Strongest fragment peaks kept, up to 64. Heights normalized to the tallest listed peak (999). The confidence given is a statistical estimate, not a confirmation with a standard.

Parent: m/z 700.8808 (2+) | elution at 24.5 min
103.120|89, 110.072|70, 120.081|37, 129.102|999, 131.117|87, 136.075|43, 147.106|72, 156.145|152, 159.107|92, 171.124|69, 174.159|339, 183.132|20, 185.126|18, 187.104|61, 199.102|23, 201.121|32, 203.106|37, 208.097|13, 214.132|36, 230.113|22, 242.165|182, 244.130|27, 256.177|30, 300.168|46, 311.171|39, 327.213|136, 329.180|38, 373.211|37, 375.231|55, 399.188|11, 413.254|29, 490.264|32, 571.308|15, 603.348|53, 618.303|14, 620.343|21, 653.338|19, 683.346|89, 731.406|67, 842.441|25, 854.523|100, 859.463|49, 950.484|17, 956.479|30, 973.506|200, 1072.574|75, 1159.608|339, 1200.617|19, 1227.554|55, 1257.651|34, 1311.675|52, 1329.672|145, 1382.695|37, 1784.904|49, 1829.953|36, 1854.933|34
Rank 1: LQSVNQQLDSLR
Chance of being right: 0.99
Modifications: none | Elemental formula: C58H101N19O21 | Precursor mass error: +3.6 ppm | Backbone bonds with an ion: 8 of 11 | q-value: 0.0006 | Observed mass: 1399.747 Da | Order not fixed by the main ion series: L1-Q2, S10-R12
Annotated peaks: {"y10+": 1159.608, "y8+": 973.506, "y9+": 1072.574, "y6+": 731.406, "y3+": 375.231, "y5+": 603.348, "y7+": 859.463, "b3-H2O+": 311.171, "b3+": 329.180, "y4+": 490.264, "y8-NH3+": 956.479, "y7-NH3+": 842.441}

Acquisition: Proteolysis was carried out with trypsin.